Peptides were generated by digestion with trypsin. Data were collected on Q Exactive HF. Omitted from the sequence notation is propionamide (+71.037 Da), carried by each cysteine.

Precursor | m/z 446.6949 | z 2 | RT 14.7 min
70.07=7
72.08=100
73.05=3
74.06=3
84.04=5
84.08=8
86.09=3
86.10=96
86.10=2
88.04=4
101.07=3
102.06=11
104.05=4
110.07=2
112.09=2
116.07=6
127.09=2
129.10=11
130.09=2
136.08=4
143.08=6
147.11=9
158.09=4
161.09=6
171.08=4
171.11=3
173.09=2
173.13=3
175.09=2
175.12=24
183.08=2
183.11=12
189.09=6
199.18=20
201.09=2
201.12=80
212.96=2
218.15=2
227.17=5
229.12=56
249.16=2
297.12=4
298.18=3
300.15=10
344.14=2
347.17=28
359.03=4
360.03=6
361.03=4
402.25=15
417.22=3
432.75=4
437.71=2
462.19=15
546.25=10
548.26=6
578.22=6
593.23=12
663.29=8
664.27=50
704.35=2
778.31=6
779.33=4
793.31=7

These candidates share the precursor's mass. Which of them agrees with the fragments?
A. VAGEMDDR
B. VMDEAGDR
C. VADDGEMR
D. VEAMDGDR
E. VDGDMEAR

Option: D; peptide: VEAMDGDR. Count the b and y ions that match: 3 for A, 3 for B, 3 for C, 9 for D and 2 for E.

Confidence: confident, 99%
Fragment matches: 72.08 -> imm(V), 84.04 -> imm(E-H2O), 88.04 -> imm(D), 102.06 -> imm(E), 104.05 -> imm(M), 112.09 -> imm(R-NH3), 158.09 -> y1-NH3, 173.09 -> int EA-CO, 175.12 -> y1, 183.08 -> int EA-H2O, 201.09 -> int EA, 201.12 -> a2, 229.12 -> b2, 297.12 -> y5++, 300.15 -> b3, 347.17 -> y3, 462.19 -> y4, 593.23 -> y5, 664.27 -> y6, 793.31 -> y7